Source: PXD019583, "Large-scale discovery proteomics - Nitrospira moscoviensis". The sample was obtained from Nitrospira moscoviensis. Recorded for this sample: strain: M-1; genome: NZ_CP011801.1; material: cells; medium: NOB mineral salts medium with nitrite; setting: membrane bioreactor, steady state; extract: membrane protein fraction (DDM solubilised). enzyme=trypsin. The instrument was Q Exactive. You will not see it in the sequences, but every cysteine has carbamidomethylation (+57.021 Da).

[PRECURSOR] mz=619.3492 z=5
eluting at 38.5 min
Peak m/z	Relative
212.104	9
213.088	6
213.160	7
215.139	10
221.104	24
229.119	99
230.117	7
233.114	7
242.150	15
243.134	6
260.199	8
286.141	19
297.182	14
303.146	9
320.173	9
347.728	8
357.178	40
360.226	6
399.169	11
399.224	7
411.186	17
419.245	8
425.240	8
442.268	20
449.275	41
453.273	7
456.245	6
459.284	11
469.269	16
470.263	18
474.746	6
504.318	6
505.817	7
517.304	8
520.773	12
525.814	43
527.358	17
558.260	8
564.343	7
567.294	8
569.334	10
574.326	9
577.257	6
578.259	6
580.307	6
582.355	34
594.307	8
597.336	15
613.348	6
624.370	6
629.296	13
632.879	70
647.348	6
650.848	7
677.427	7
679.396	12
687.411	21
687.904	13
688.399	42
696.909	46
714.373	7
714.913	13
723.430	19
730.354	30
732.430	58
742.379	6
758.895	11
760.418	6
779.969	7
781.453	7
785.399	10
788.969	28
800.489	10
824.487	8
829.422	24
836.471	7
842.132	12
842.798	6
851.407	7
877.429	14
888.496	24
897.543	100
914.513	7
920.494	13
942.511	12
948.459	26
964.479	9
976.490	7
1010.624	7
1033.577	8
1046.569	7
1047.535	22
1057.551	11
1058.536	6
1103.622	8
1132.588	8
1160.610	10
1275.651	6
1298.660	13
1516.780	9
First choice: AGLDLVYRPPTDFALAQTLLNELHLRR (0.99)
Mods: none
Formula: C140H226N40O39
Monoisotopic mass: 3091.6931 Da
Bond coverage: 14 of 26
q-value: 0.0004
Observed mass: 3091.710 Da
Residues the ladder does not order: A1-L3, Y7-R8, P9-F13, N21-E22, L23-R27
Labelled peaks:
m/z 347.73: y5++
m/z 469.27: y7++
m/z 525.81: y8++
m/z 582.36: y9++
m/z 632.88: y10++
m/z 696.91: y11++
m/z 732.43: y12++
m/z 788.97: y13++
m/z 824.49: y14++
m/z 842.13: y21+++
m/z 242.15: b3+
m/z 357.18: b4+
m/z 470.26: b5+
m/z 569.33: b6+
m/z 888.50: b8+
m/z 1516.78: b14+
m/z 758.90: b14++
m/z 564.34: y4-NH3+
m/z 677.43: y5-NH3+
m/z 517.30: y8-NH3++
m/z 624.37: y10-NH3++
m/z 687.90: y11-H2O++
m/z 688.40: y11-NH3++
m/z 723.43: y12-H2O++
m/z 779.97: y13-H2O++
m/z 442.27: a5+
m/z 286.14: int. GLD
m/z 399.22: int. GLDL
m/z 411.19: int. PPTD
m/z 558.26: int. PPTDF
m/z 629.30: int. PPTDFA